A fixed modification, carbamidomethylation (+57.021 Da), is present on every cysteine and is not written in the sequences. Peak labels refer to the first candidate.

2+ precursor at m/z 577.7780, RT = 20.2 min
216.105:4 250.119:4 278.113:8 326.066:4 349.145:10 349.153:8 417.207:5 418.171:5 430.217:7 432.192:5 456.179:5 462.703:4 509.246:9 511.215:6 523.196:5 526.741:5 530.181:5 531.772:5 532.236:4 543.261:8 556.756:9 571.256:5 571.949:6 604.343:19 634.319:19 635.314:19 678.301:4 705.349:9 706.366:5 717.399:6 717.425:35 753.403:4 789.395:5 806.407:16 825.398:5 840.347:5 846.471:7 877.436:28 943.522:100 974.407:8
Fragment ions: 250.119 (a2), 278.113 (b2), 349.153 (b3), 430.217 (y8-H2O++), 432.192 (b4-H2O), 634.319 (y5), 705.349 (y6), 806.407 (y7), 877.436 (y8)
Interpretation: NYATAPENFK
Probability: 90%
Modifications: none | Molecular formula: C52H75N13O17 | Theoretical neutral mass: 1153.5404 Da | Matched intensity: 24% | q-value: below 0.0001 | Source protein: ABC transporter extracellular solute binding protein (BruAb2_1043, F8WJR5) | Protein positions: 313-322 | Measured neutral mass: 1153.541 Da | Order not shown by the fragments: N1-Y2, P6-K10

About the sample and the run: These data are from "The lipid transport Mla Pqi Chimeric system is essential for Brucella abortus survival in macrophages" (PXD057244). The sample is from Brucella abortus. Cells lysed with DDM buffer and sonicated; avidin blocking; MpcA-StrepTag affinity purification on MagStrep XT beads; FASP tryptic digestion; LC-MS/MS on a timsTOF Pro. The sample: material: cell lysate; extract: Strep-tag affinity pull-down of MpcA (MagStrep XT beads). Peptides were generated by digestion with trypsin. The experiment used timsTOF Pro as its mass spectrometer.